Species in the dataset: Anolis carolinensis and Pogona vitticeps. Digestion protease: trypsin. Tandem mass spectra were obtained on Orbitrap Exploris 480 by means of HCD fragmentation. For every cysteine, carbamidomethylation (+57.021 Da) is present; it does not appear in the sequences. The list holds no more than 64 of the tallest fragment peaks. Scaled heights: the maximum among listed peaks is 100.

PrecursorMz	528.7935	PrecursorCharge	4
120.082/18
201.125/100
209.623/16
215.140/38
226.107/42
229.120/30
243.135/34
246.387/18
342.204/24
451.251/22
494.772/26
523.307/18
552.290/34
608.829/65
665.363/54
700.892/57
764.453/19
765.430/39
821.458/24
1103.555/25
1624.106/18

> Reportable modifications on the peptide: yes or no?
No, nothing to report.

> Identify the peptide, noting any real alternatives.
DLIELQALIDSHFEGRKK
Confidence: 99%
Competing matches: -

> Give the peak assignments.
120.082 is imm F | 201.125 is a2+ | 215.140 is internal IE-CO | 229.120 is b2+ | 243.135 is internal IE | 342.204 is b3+ | 451.251 is y7++ | 494.772 is y8++ | 552.290 is y9++ | 608.829 is y10++ | 665.363 is y11++ | 700.892 is y12++ | 764.453 is y6+ | 765.430 is b7-H2O+ | 821.458 is y14++ | 1103.555 is y9+